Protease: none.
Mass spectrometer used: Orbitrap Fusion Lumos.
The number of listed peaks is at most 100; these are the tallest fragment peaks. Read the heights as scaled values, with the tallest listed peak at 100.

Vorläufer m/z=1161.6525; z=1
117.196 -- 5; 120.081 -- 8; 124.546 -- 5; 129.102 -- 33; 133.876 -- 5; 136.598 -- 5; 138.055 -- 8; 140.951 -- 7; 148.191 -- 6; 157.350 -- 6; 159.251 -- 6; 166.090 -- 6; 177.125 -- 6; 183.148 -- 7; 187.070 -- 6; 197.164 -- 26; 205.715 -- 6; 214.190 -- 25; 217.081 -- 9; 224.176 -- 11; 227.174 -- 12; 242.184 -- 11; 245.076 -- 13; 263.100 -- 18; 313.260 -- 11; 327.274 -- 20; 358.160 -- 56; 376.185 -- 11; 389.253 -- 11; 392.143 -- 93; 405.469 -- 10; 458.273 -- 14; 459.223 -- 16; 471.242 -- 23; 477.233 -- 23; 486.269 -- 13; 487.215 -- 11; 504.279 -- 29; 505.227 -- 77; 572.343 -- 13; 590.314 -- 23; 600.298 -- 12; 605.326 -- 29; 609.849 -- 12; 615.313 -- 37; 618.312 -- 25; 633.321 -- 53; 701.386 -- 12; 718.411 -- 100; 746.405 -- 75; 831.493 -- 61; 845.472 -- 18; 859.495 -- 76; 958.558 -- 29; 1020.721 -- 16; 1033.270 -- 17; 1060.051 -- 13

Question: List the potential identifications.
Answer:
- KIFDEILVNA, confident

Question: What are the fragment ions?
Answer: 120.081 Imm-F, 214.190 a2, 242.184 b2, 358.160 int. DEI, 376.185 int. IFD, 389.253 b3, 392.143 int. FDE, 471.242 int. DEIL, 504.279 b4, 505.227 int. IFDE, 605.326 a5, 615.313 b5-H2O, 633.321 b5, 718.411 a6, 746.405 b6, 831.493 a7, 859.495 b7, 958.558 b8

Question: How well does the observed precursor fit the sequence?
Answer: The mass error is +0.9 ppm, as the calculated m/z is 1161.6514.